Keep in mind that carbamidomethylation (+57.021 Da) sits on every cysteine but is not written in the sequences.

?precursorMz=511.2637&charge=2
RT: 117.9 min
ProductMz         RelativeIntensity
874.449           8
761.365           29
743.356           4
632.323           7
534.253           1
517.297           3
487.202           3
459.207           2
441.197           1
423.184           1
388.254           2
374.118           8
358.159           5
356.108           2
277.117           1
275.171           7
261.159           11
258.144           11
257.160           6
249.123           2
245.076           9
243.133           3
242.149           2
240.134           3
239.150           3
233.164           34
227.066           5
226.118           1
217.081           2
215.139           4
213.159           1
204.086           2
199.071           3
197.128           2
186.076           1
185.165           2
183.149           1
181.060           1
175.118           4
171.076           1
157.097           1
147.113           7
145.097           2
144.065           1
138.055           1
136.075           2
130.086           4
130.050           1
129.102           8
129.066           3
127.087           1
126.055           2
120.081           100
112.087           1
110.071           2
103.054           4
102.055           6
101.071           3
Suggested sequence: FLEDEIQK - 0.99
Molecular formula: C46H72N10O16
Calculated mass: 1020.5128 Da
Precursor error: +0.1 ppm
Explained intensity: 83%
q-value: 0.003
Neutral mass: 1020.513 Da
Order not shown by the fragments: none
Fragment matches: 147.113 y1, 275.171 y2, 388.254 y3, 517.297 y4, 632.323 y5, 761.365 y6, 874.449 y7, 261.159 b2, 129.102 y1-H2O, 130.086 y1-NH3, 257.160 y2-H2O, 258.144 y2-NH3, 743.356 y6-H2O, 233.164 a2, 215.139 internal LE-CO, 217.081 internal ED-CO, 227.066 internal ED-H2O, 242.149 internal IQ, 243.133 internal LE, 245.076 internal ED, 356.108 internal EDE-H2O, 358.159 internal LED, 374.118 internal EDE, 487.202 internal LEDE, 101.071 immonium Q, 102.055 immonium E, 120.081 immonium F

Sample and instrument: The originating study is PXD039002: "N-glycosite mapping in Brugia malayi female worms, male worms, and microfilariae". Sample from Brugia malayi. Experimental condition: material: whole worms; time: adult male; treatment: PNGase F deglycosylation in 18O water; extract: total tryptic peptides (no enrichment). enzyme=trypsin. Spectra were acquired on Q Exactive.